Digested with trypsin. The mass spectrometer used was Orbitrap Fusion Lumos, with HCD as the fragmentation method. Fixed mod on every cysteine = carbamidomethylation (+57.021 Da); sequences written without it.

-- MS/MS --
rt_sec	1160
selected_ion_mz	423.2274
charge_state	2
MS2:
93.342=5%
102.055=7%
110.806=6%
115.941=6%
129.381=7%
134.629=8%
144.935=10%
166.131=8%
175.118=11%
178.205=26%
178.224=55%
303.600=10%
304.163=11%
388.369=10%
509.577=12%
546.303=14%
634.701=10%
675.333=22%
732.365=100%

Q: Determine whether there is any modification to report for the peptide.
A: Modifications to report: none.

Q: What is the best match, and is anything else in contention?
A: IGEKNER (0.99)

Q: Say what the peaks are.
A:
| m/z | ion |
|---|---|
| 102.055 | imm. E |
| 175.118 | y1 |
| 304.163 | y2 |
| 546.303 | y4 |
| 675.333 | y5 |
| 732.365 | y6 |

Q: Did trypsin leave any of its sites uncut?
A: 1; cleavage was missed after K4.

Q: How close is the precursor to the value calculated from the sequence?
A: The computed m/z is 423.2274; the error is therefore 0.0 ppm.